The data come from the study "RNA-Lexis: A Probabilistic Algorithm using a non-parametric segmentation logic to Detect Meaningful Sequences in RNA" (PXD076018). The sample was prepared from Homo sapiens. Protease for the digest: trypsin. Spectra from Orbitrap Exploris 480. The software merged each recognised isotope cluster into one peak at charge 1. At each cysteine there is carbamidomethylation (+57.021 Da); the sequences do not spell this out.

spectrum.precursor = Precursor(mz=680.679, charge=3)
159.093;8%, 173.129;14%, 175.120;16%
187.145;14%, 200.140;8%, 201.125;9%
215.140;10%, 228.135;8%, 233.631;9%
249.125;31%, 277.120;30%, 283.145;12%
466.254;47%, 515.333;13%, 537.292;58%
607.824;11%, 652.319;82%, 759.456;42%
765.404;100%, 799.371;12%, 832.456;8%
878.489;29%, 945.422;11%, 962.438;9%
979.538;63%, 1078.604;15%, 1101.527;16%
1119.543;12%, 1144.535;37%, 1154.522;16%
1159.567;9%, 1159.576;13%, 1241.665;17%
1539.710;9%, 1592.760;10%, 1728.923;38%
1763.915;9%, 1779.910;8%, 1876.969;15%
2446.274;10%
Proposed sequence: FETSK[+43.0058]YYVTIIDAPGHR
Est. probability: 0.50
Alternatives: [+43.0058]-FETSKYYVTIIDAPGHR - 0.05
The peaks do not settle the modification site.
Neutral mass: 2039.015 Da
Peak labels (top candidate): 173.13 internal VT-CO | 175.12 y1+ | 187.15 internal TI-CO | 201.13 internal VT | 215.14 internal TI | 233.63 y4++ | 249.13 a2+ | 277.12 b2+ | 466.25 y4+ | 537.29 y5+ | 652.32 y6+ | 765.40 y7+ | 799.37 b6+ | 878.49 y8+ | 962.44 b7+ | 979.54 y9+ | 1078.60 y10+ | 1144.54 b9-H2O+ | 1241.67 y11+ | 1763.92 y15+